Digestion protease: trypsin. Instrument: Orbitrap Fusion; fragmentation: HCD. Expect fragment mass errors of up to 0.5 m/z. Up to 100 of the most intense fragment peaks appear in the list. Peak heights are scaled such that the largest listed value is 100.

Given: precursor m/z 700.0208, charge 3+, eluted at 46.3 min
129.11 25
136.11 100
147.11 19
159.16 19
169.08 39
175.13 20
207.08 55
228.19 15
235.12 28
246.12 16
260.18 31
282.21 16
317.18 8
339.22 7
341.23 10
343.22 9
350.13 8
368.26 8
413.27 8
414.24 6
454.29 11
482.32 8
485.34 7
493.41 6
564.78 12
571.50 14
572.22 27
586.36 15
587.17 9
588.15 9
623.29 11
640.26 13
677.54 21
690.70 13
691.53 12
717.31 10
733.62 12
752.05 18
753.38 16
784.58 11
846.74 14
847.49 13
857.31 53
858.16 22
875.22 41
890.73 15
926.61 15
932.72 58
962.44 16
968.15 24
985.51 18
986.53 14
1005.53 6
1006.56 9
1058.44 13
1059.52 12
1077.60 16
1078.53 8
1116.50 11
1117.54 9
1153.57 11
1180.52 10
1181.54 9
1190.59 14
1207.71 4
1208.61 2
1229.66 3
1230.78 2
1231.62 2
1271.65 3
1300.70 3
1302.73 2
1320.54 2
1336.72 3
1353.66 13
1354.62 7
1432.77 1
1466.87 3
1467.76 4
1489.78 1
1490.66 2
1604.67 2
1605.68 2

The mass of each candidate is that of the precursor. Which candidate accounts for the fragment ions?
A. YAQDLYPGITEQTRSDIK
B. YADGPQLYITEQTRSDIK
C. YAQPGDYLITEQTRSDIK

B, sequence YADGPQLYITEQTRSDIK. Count of matched b and y ions: 8 for A, 15 for B and 10 for C.

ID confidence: 99%
Identified fragments: {"136.11": "immonium Y", "932.72": "y16(2+)", "207.08": "a2", "875.22": "y15(2+)", "260.18": "y2", "235.12": "b2", "129.11": "y1-H2O", "677.54": "y11(2+)", "147.11": "y1", "1077.60": "y9", "846.74": "y14(2+)", "1190.59": "y10", "1353.66": "y11", "690.70": "b12(2+)", "564.78": "y14(3+)", "717.31": "a7", "1078.53": "y9 isotope", "350.13": "b3", "1354.62": "y11 isotope", "1336.72": "y11-NH3", "1466.87": "y12"}